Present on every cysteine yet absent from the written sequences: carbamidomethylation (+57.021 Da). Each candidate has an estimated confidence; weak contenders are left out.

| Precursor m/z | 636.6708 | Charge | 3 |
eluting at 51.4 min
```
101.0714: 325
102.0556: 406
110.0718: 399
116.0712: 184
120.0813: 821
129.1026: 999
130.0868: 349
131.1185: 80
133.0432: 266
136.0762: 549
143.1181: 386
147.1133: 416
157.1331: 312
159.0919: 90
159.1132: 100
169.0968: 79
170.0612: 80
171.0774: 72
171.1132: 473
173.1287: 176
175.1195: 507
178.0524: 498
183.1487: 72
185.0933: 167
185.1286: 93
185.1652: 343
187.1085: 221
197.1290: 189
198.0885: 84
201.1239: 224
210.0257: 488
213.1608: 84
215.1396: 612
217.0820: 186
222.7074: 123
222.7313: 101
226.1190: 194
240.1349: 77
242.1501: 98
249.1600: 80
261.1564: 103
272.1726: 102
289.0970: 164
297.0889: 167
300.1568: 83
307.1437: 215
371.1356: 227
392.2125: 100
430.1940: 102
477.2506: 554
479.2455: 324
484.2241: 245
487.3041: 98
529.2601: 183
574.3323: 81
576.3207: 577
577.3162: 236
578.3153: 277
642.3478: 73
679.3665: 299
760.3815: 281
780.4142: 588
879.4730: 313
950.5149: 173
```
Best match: VSENVIQSTAVTTVSSGTK, 0.99
Mods: none; Matched intensity: 33%; Cleavages seen: 12 of 18; Organism: Homo sapiens; Observed mass: 1906.991 Da; Order not shown by the fragments: V1-S2, E3-N4, Q7-T9, S16-T18
What each peak is: immonium Q (101.0714), immonium E (102.0556), y2-NH3^2 (116.0712), y1-H2O (129.1026), y1-NH3 (130.0868), y1 (147.1133), a2 (159.1132), b2-H2O (169.0968), b2 (187.1085), y4 (392.2125), b4 (430.1940), y5 (479.2455), b5 (529.2601), y6 (578.3153), b6 (642.3478), y7 (679.3665), y8 (780.4142), y9 (879.4730), y10 (950.5149)

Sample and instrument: Sampled organism(s): Homo sapiens. The fragmentation method was HCD.